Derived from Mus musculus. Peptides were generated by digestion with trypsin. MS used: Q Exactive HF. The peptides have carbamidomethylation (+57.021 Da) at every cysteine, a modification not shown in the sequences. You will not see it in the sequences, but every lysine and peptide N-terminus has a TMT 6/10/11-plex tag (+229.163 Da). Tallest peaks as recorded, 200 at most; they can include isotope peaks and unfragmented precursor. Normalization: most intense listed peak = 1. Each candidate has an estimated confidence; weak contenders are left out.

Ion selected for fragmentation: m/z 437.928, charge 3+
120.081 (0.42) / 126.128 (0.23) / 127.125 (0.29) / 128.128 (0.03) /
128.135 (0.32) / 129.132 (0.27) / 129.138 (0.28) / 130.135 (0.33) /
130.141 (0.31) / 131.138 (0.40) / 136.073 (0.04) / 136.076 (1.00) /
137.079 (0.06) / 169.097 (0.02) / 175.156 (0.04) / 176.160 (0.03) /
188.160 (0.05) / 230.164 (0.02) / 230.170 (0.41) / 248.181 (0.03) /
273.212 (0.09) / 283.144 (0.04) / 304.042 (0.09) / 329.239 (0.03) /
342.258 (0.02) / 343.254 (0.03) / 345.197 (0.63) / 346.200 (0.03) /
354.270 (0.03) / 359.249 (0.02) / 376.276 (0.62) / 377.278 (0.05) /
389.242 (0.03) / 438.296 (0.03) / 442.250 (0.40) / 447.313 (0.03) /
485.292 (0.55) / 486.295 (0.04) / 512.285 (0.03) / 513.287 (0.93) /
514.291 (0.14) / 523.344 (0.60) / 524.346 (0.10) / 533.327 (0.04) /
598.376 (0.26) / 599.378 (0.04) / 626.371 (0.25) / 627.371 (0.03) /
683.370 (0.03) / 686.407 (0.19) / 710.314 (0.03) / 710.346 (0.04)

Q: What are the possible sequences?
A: DPAIYFK
Reliability: 99%

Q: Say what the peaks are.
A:
120.08	imm(F)
126.13	reporter ion
127.13	reporter ion
128.13	reporter ion
128.14	reporter ion
129.13	reporter ion
129.14	reporter ion
130.14	reporter ion
130.14	reporter ion
131.14	reporter ion
136.08	imm(Y)
137.08	imm(Y) M+1
169.10	PA internal
230.17	intact tag
345.20	b1
346.20	b1 M+1
359.25	y1-NH3
376.28	y1
377.28	y1 M+1
442.25	b2
485.29	a3
486.30	a3 M+1
513.29	b3
514.29	b3 M+1
523.34	y2
524.35	y2 M+1
598.38	a4
599.38	a4 M+1
626.37	b4
627.37	b4 M+1
686.41	y3

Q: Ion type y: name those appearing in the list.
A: y1, y2 and y3.